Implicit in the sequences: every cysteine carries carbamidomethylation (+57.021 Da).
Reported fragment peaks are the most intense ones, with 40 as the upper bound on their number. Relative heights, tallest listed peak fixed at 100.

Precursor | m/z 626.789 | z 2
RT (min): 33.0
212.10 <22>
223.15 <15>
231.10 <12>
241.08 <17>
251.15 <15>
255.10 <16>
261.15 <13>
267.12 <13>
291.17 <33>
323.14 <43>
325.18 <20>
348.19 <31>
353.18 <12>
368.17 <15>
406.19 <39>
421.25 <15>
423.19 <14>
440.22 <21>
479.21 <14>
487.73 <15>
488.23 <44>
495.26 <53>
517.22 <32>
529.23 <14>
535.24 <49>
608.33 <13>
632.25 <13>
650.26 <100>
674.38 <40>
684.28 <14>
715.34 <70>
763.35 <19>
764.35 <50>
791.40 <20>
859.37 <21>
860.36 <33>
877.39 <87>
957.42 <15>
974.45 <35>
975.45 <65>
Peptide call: EEEEQLFSGGK (0.90)
PTMs: none
Chemical formula: C53H81N13O22
Share of listed intensity explained: 12%
Cleavages seen: 4 of 10
Protein: (thale cress) hypothetical protein (AXX17_At5g41110, A0A178UC79)
Position in protein: 545-555
Organism: Arabidopsis thaliana
Order not shown by the fragments: E1-Q5, G9-K11
Peak assignments:
ion	m/z
y5	495.26
y4	348.19
b2-H2O	241.08
y3	261.15
y6	608.33
a2	231.10

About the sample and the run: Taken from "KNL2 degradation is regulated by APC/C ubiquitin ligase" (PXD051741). Sample from Arabidopsis thaliana. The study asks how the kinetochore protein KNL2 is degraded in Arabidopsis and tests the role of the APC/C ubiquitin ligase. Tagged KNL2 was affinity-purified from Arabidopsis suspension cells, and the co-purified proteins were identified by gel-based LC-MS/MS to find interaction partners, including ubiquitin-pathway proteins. The sample: extract: IgG bead affinity purification, in-gel tryptic digest. Proteins were subjected to digestion with trypsin. Analysis was carried out on maXis.